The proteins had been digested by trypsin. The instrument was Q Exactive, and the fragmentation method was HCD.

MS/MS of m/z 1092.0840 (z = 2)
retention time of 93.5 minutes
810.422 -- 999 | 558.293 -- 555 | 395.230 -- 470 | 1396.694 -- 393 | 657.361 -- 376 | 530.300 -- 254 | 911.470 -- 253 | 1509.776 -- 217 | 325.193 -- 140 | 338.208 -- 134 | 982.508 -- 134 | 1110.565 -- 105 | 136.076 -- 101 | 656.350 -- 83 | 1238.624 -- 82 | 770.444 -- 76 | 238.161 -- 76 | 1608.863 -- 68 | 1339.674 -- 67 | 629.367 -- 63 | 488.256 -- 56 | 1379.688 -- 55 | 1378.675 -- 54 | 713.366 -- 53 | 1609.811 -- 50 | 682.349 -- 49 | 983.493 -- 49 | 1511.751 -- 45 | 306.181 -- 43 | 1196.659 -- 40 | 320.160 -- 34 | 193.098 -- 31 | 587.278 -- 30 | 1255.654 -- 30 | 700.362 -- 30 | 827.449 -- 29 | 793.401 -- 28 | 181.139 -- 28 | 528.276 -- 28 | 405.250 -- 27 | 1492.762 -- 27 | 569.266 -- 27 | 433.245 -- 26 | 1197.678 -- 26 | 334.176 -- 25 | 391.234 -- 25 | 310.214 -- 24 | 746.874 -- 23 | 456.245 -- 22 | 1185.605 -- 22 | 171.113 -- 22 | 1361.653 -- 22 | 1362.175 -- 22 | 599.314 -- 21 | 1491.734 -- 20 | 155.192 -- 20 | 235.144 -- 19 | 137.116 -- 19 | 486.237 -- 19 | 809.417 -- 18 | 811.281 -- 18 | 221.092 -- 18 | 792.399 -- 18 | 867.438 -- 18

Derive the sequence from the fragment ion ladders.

With m/z 1092.0840 and charge 2+, the precursor has a neutral mass of 2182.153 Da.

y fragments, read from the C-terminus, starting with one water and one proton (19.018):
y1 181.139: +162.121 = R(+6.02)
y2 238.161: +57.022 = G
y3 325.193: +87.032 = S
y4 488.256: +163.063 = Y
y6 656.350: +168.094 = a gap that fits A + P (order open)
y7 713.366: +57.016 = G
y8 810.422: +97.056 = P
y9 911.470: +101.048 = T
y10 982.508: +71.038 = A
y11 1110.565: +128.057 = Q
y12 1238.624: +128.059 = Q
y13 1339.674: +101.050 = T
y14 1396.694: +57.020 = G
y15 1509.776: +113.082 = L/I
Gap from the last y ion to MH+: 673.38 = unidentified residues

Together the steps give [673.38 Da]LGTQQATPG[168.094 Da]YSGR[Label:13C(6)], with each open stretch written as its mass. L stands for leucine or isoleucine, which have the same mass.

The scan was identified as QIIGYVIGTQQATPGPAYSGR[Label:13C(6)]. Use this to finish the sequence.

673.38 = QIIGYV (calculated 673.380)
168.094 = PA (calculated 168.090)
Whole peptide: calculated 2182.148 Da, measured 2182.153.

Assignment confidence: near certain
Marked peaks:
| m/z | ion |
|---|---|
| 136.08 | Y immonium |
| 171.11 | internal-IG |
| 181.14 | y1 |
| 193.10 | internal-GY-CO |
| 221.09 | internal-GY |
| 238.16 | y2 |
| 320.16 | internal-GYV |
| 325.19 | y3 |
| 334.18 | internal-IGY |
| 338.21 | b3-NH3 |
| 395.23 | b4-NH3 |
| 433.25 | internal-IGYV |
| 486.24 | internal-PGPAY |
| 488.26 | y4 |
| 558.29 | b5-NH3 |
| 656.35 | y6 |
| 657.36 | b6-NH3 |
| 713.37 | y7 |
| 746.87 | y15-NH3(2+) |
| 770.44 | b7-NH3 |
| 793.40 | y8-NH3 |
| 810.42 | y8 |
| 911.47 | y9 |
| 982.51 | y10 |
| 1110.57 | y11 |
| 1238.62 | y12 |
| 1339.67 | y13 |
| 1378.68 | y14-H2O |
| 1379.69 | y14-H2O iso1 |
| 1396.69 | y14 |
| 1492.76 | y15-NH3 |
| 1509.78 | y15 |